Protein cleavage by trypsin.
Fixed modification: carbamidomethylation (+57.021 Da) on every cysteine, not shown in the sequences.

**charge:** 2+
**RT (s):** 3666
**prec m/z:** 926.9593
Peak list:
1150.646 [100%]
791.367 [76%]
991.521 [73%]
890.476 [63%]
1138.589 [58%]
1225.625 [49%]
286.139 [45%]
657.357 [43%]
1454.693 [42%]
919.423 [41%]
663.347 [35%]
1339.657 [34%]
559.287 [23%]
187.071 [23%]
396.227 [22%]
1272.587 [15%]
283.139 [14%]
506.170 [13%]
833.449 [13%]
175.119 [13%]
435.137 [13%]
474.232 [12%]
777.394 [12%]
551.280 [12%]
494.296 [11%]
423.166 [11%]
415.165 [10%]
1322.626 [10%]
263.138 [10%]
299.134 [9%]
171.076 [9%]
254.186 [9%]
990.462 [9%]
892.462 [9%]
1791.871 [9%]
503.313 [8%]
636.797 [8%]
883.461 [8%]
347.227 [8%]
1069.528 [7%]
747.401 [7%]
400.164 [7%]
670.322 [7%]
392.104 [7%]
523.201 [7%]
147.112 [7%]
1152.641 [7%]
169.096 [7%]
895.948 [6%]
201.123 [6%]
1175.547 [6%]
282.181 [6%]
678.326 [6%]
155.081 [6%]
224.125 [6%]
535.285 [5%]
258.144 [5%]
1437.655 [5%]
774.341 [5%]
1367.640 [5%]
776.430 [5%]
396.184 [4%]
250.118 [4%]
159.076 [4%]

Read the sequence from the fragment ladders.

Since the precursor at m/z 926.9593 has charge 2+, its neutral mass is 1851.904 Da.

y ladder, starting at 19.018 for water plus a proton, read from the C-terminus:
y1 147.112: +128.094 = K
y3 347.227: +200.115 = a gap that fits L/I + S, or T + V (order open)
y 503.313: +156.086 = a gap that fits R, or G + V (order open)
y 663.347: +160.034 = C(+57.02)
y 776.430: +113.083 = L/I
y 833.449: +57.019 = G
y 890.476: +57.027 = G
y 991.521: +101.045 = T
y 1138.589: +147.068 = F
y 1225.625: +87.036 = S
y 1339.657: +114.032 = N
y 1454.693: +115.036 = D
Beyond the last y ion, up to the whole peptide (MH+): 398.22 = a stretch of undetermined residues

b fragments, read from the N-terminus, starting with one proton (1.007):
b 187.071: +186.064 = a gap that fits W, or A + D, or E + G (order open)
b 286.139: +99.068 = V

Joining the ladders at b 286.139 and y 1454.693: 113.09 = L/I

Result: [186.064]VLDNSFTGGLC[156.086][200.115]K, incomplete where a mass is shown. I and L are not distinguished.

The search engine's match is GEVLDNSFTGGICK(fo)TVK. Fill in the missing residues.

186.064 = GE (calculated 186.064)
156.086 = K(fo) (calculated 156.090)
200.115 = TV (calculated 200.116)
The whole peptide comes to 1851.904 Da, against 1851.904 measured.

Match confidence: probable, 90%
Peak labels: 147.112 -> y1+, 347.227 -> y3+, 503.313 -> y4+, 663.347 -> y5+, 776.430 -> y6+, 833.449 -> y7+, 890.476 -> y8+, 991.521 -> y9+, 1138.589 -> y10+, 1225.625 -> y11+, 1339.657 -> y12+, 1454.693 -> y13+, 187.071 -> b2+, 286.139 -> b3+, 1322.626 -> y12-NH3+, 1437.655 -> y13-NH3+, 159.076 -> a2+, 258.144 -> a3+, 201.123 -> internal TV